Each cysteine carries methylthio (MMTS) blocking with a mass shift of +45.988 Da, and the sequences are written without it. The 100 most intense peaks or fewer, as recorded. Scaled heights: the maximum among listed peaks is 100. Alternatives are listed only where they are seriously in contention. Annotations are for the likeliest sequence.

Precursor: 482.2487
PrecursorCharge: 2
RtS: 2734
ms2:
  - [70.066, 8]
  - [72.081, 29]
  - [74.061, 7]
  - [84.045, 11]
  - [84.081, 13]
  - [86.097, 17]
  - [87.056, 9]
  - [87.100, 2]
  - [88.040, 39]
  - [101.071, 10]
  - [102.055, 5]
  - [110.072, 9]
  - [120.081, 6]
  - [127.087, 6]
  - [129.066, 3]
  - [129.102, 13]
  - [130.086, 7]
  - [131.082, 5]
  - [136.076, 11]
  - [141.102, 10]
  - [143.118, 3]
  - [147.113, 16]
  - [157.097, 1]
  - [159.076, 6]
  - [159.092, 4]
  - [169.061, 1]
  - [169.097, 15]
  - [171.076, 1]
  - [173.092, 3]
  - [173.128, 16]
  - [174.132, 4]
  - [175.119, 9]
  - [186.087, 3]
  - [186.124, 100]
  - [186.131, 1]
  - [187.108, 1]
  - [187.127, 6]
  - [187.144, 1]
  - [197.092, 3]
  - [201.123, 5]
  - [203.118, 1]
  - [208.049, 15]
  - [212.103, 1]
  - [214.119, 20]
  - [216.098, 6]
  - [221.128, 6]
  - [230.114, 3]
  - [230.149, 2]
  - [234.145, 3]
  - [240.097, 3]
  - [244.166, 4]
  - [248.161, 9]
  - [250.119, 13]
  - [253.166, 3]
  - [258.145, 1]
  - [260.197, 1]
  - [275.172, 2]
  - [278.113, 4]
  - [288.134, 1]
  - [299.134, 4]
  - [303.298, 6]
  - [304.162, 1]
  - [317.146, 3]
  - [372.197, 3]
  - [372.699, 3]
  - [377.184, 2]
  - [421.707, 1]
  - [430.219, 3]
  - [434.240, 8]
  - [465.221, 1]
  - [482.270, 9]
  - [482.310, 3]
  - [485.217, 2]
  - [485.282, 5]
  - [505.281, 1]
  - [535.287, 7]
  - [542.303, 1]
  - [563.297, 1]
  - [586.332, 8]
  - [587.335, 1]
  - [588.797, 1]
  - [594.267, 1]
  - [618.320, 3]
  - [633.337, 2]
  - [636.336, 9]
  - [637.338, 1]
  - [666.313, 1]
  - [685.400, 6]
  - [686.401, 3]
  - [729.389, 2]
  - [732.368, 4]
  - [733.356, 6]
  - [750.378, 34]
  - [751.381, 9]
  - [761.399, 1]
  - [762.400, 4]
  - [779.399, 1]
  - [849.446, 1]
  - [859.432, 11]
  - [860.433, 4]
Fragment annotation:
- a_2, 186.124
- y_6, 750.378
- imm V, 72.081
- b_2, 214.119
- y_1, 147.113
- y_1-H2O, 129.102
- imm K-NH3, 84.081
- a_1, 87.056
- y_2, 248.161
- y_5, 636.336
- y_6+i, 751.381
- y_3, 434.240
- y_4, 535.287
- y_1-NH3, 130.086
- imm T, 74.061
- internal NT, 216.098
- a_2+i, 187.127
- y_6-NH3, 733.356
- internal NTT-H2O, 299.134
- imm W, 159.092
- y_6-H2O, 732.368
- b_2-NH3, 197.092
- y_5-H2O, 618.320
- internal NTT, 317.146
- y_2-H2O, 230.149
- y_5+i, 637.338
- y_7, 849.446
- internal TW, 288.134
ID: NVNTTWTK
Estimated confidence: 99%
PTMs: none
Calculated mass: 962.4821 Da
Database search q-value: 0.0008
Species: Mus musculus
Measured neutral mass: 962.483 Da

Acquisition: Species of origin: Mus musculus. Recorded for this sample: strain: TSGFP trophoblast stem cell line; material: trophoblast stem cells; genotype: Tbl1x-3xFlag overexpression; treatment: PD0325901; dose: 3 µM; extract: anti-FLAG co-immunoprecipitation of nuclear extract, on-bead digest; method: Q Exactive HF. Digested with trypsin. Method used for fragmentation: HCD.